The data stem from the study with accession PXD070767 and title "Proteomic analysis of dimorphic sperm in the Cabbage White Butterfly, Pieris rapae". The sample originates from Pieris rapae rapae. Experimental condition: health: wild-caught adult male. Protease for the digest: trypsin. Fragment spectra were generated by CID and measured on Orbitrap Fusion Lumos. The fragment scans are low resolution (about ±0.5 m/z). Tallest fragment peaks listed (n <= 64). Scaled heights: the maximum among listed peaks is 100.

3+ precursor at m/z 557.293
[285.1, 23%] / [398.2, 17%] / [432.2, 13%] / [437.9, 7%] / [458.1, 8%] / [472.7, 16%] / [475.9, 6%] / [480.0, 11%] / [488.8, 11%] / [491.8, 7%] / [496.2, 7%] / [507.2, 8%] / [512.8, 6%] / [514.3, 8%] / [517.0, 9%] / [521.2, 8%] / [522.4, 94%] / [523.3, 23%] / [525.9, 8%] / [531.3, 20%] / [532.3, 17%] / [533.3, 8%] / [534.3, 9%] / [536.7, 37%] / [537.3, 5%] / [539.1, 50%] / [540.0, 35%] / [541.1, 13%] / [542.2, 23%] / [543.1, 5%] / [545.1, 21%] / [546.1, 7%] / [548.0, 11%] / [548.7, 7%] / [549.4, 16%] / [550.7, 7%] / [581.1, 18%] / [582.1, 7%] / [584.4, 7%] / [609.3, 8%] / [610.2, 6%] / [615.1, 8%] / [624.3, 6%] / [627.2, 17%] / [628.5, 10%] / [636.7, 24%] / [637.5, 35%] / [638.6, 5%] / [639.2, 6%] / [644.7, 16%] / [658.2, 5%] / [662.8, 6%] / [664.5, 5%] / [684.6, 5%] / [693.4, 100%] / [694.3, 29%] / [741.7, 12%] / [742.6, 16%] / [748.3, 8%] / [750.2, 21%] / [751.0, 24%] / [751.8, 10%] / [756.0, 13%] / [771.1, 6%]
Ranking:
- [Carbamidomethyl]-INLNDVHLLGSFDR | 0.85
Elemental formula: C73H116N22O23
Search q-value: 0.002
Measured neutral mass: 1668.857 Da
Peak labels:
[285.1, 23%] (b2) / [398.2, 17%] (b3) / [432.2, 13%] (b7(2+)) / [437.9, 7%] (?) / [458.1, 8%] (?) / [472.7, 16%] (y8(2+)) / [475.9, 6%] (?) / [480.0, 11%] (?) / [488.8, 11%] (b8(2+)) / [491.8, 7%] (?) / [496.2, 7%] (?) / [507.2, 8%] (?) / [512.8, 6%] (?) / [514.3, 8%] (?) / [517.0, 9%] (?) / [521.2, 8%] (?) / [522.4, 94%] (y9(2+)) / [523.3, 23%] (?) / [525.9, 8%] (?) / [531.3, 20%] (?) / [532.3, 17%] (?) / [533.3, 8%] (?) / [534.3, 9%] (?) / [536.7, 37%] (b9-H2O(2+) or b9-NH3(2+)) / [537.3, 5%] (?) / [539.1, 50%] (?) / [540.0, 35%] (?) / [541.1, 13%] (?) / [542.2, 23%] (?) / [543.1, 5%] (?) / [545.1, 21%] (?) / [546.1, 7%] (?) / [548.0, 11%] (?) / [548.7, 7%] (?) / [549.4, 16%] (?) / [550.7, 7%] (?) / [581.1, 18%] (y5) / [582.1, 7%] (y5 isotope) / [584.4, 7%] (?) / [609.3, 8%] (?) / [610.2, 6%] (?) / [615.1, 8%] (?) / [624.3, 6%] (?) / [627.2, 17%] (b5) / [628.5, 10%] (?) / [636.7, 24%] (y11(2+)) / [637.5, 35%] (?) / [638.6, 5%] (?) / [639.2, 6%] (?) / [644.7, 16%] (?) / [658.2, 5%] (?) / [662.8, 6%] (?) / [664.5, 5%] (?) / [684.6, 5%] (?) / [693.4, 100%] (y12(2+)) / [694.3, 29%] (y6) / [741.7, 12%] (?) / [742.6, 16%] (?) / [748.3, 8%] (b13(2+)) / [750.2, 21%] (?) / [751.0, 24%] (?) / [751.8, 10%] (?) / [756.0, 13%] (?) / [771.1, 6%] (?)